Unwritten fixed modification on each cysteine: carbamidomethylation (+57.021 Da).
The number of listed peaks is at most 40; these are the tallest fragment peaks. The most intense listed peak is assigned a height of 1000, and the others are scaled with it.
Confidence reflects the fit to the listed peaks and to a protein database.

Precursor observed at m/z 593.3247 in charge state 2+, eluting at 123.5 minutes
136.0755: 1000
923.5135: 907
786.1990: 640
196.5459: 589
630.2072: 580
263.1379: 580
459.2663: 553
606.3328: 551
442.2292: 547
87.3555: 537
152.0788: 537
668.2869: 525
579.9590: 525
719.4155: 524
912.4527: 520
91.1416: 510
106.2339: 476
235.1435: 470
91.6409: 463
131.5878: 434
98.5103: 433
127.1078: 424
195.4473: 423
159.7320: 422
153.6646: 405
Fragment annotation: 136.0755 imm(Y); 235.1435 a2; 263.1379 b2; 459.2663 y4; 606.3328 y5; 719.4155 y6; 923.5135 y8
Suggested sequence: VYGFLFGINR (confidence 90%)
Modified residues: none
Calculated monoisotopic mass: 1184.6342 Da
Precursor mass error: +0.5 ppm
Protein match: Glycine N-acyltransferase-like protein (LOC115596305, A0A671YNK0)
Protein's organism: Sparus aurata
Measured neutral mass: 1184.635 Da
Stretches of unproven order: V1-Y2, G3-F4, G7-R10

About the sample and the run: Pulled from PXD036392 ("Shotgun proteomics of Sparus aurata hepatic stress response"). The material is from Sparus aurata. Experimental condition: material: liver; trial: net handling; time: 45 days. Proteins were subjected to digestion with trypsin. Run on Q Exactive.